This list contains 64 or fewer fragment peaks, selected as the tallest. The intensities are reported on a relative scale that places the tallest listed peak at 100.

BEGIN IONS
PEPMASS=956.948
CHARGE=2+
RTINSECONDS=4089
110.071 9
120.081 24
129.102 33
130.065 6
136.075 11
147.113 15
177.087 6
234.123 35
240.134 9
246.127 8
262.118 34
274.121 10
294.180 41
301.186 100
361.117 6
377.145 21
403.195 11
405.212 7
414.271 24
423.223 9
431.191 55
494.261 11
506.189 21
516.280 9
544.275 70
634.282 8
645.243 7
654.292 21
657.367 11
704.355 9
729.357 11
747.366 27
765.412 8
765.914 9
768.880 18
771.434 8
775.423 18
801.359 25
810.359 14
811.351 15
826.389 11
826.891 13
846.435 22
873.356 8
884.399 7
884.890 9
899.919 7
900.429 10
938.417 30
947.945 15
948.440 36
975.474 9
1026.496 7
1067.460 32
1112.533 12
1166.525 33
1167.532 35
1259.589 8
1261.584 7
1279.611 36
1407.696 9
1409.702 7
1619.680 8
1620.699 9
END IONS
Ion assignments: 147.113 [y1 +K]; 294.180 [y2 +F]; 423.223 [y3 +E]; 494.261 [y4 +A]; 654.292 [y5 +C[Carbamidomethyl]]; 801.359 [y6 +F]; 938.417 [y7 +H]; 1067.460 [y8 +E]; 1166.525 [y9 +V]; 1279.611 [y10 +L]; 1407.696 [y11 +K]; 704.355 [y11^2]; 768.880 [y12^2 +E]; 826.389 [y13^2 +D]; 899.919 [y14^2 +F]; 262.118 [b2 +NF]; 377.145 [b3 +D]; 506.189 [b4 +E]; 634.282 [b5 +K]; 747.366 [b6 +L]; 846.435 [b7 +V]; 975.474 [b8 +E]; 1112.533 [b9 +H]; 810.359 [b13^2]; 129.102 [y1-H2O]; 405.212 [y3-H2O]; 729.357 [b6-H2O]; 234.123 [a2]; 947.945 [precursor-H2O^2]; 948.440 [precursor-NH3^2]; 361.117 [internal-C[Carbamidomethyl]AE]; 110.071 [H immonium]; 120.081 [F immonium]; 826.891 [y13^2 13C]; 900.429 [y14^2 13C]; 1167.532 [y9 13C]
Likeliest peptide: NFDEKLVEHFC[Carbamidomethyl]AEFK
Estimated probability: 99%
Molecular formula: C87H125N21O26S; Theoretical neutral mass: 1911.8825 Da; Stretches of unproven order: none

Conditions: Species of origin: Homo sapiens. Recorded for this sample: extract: whole proteome; method: triplex SILAC (light/medium/heavy), basic reversed-phase fractionation, Q Exactive; silac mix: light lenalidomide 1 uM, medium lenalidomide 10 uM, heavy DMSO; fraction: 08. The sample was digested using trypsin. Fragmentation = HCD.